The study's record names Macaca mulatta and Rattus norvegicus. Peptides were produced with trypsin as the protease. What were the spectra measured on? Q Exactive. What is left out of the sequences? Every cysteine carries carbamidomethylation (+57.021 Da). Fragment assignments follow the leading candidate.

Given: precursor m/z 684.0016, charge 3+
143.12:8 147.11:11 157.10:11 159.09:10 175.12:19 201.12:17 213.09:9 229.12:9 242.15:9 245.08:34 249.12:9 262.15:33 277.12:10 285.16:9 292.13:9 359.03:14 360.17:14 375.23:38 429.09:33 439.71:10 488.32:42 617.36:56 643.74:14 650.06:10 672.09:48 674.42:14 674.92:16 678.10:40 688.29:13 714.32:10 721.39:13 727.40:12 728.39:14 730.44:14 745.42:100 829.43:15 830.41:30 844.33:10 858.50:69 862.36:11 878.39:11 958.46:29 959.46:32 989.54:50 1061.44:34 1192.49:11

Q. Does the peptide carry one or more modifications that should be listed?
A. None to report.

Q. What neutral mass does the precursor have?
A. 2048.983 Da, which is the difference m/z − 1.00728 multiplied by 3.

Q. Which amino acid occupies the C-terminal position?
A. Residue: arginine (R).

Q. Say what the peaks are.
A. 175.12 [y1], 262.15 [y2], 375.23 [y3], 488.32 [y4], 617.36 [y5], 745.42 [y6], 858.50 [y7], 989.54 [y8], 360.17 [b3], 229.12 [b4(2+)], 688.29 [b6], 862.36 [b8], 1061.44 [b10], 1192.49 [b11], 727.40 [y6-18], 728.39 [y6-17], 844.33 [b8-18], 201.12 [int(LS)], 242.15 [int(LQ)]

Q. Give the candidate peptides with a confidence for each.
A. KACPCASSAQMLQELLSR
Confidence in the match: very high, 99%

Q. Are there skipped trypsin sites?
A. 1 altogether: after K1.

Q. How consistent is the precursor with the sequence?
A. +1.2 ppm, based on a calculated m/z of 684.0008.

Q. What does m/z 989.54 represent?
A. Assignment for m/z 989.54: y8, i.e. the last 8 residues (MLQELLSR), charge 1+.

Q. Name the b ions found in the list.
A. b3, b4, b6, b8, b10 and b11.